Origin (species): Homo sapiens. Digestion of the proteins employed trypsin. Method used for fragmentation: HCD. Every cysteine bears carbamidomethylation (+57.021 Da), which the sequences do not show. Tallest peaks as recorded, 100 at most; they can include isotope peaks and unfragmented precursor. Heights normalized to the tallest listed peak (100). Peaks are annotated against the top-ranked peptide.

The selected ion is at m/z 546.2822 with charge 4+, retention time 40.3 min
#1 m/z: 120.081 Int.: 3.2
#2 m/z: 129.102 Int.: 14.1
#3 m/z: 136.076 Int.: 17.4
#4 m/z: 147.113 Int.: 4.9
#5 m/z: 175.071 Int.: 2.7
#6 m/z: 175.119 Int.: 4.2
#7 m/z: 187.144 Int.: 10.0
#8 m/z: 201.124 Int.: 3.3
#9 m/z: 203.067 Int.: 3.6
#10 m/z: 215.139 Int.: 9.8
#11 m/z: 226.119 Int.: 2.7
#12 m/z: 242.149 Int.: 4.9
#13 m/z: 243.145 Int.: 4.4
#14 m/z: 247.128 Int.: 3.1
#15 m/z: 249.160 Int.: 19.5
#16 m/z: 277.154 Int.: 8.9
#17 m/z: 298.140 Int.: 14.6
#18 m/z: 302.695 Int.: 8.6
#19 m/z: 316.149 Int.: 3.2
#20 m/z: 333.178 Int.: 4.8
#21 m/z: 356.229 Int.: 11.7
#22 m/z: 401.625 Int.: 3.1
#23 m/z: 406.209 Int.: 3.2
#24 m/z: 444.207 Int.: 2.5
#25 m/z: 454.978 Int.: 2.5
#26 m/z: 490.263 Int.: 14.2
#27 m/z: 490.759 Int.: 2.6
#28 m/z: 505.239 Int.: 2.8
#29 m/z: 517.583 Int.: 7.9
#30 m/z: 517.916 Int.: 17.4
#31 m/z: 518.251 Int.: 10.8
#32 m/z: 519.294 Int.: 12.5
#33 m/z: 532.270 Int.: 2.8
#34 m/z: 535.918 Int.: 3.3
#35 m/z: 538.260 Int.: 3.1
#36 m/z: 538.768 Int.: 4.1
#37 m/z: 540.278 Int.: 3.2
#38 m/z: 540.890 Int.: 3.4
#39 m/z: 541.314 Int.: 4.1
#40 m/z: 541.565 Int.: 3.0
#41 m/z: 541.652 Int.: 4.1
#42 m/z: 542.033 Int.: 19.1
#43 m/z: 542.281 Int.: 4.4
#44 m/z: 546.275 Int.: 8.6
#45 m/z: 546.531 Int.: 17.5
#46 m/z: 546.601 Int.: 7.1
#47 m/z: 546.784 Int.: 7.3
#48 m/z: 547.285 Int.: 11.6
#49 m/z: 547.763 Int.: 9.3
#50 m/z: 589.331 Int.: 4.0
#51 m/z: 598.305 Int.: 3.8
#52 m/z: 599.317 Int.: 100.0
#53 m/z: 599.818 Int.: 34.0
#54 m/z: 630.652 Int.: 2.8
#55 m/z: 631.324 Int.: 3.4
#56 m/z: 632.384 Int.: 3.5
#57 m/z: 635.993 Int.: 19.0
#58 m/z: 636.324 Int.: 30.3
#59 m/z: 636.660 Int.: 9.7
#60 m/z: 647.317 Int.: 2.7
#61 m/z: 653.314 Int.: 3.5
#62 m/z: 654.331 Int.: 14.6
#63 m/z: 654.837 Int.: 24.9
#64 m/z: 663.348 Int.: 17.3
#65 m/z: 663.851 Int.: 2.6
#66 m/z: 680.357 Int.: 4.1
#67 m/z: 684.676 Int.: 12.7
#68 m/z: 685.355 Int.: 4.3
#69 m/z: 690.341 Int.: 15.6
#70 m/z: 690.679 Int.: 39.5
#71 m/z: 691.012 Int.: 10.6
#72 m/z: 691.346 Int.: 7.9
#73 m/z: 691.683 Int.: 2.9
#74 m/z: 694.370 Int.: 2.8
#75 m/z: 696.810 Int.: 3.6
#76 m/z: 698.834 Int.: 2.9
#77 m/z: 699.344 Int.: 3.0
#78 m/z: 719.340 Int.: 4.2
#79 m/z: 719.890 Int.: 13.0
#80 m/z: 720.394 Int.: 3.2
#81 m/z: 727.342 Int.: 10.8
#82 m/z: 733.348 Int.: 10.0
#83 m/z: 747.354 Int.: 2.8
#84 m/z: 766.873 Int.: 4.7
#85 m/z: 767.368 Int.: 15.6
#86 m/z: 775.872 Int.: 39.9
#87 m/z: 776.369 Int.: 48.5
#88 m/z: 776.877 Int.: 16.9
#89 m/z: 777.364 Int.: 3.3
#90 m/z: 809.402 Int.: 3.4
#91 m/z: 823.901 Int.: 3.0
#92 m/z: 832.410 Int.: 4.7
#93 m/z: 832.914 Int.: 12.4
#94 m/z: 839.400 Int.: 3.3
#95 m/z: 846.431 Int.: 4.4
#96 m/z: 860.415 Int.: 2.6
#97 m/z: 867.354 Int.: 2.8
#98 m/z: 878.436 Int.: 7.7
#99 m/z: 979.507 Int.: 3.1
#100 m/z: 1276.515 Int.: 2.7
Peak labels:
147.11: y1+ +K
680.36: y5+
809.40: y6+ +E
979.51: y8+ +GL
490.26: y8++
698.83: y12++
727.34: y13++ +G
775.87: y14++ +P
517.58: y14+++
832.41: y15++ +I
635.99: y17+++ +NK
690.34: y18+++ +Y
277.15: b2+ +IY
519.29: b4+ +NK
632.38: b5+ +I
129.10: y1-H2O+
538.77: y9-H2O++
766.87: y14-H2O++
767.37: y14-NH3++
823.90: y15-NH3++
249.16: a2+
542.03: precursor-NH3++++
356.23: NKI internal
406.21: YNK internal
120.08: Imm-F
136.08: Imm-Y
542.28: precursor-NH3++++ isotope
636.32: y17+++ isotope
636.66: y17+++ 2nd isotope
776.37: y14++ isotope
776.88: y14++ 2nd isotope
Best hit: IYNKIPGTSNN[Deamidated]GLEEEFKK, fairly confident; or IYNKIPGTSN[Deamidated]NGLEEEFKK, doubtful
Error: +2.0 ppm
Intensity explained: 39%
Backbone bonds with an ion: 10 of 18
From protein: Receptor-type tyrosine-protein phosphatase alpha (PTPRA, P18433)
Position in protein: 521-539
Organism: Homo sapiens
Order not shown by the fragments: N3-K4, T8-N11, G12-L13, E15-K18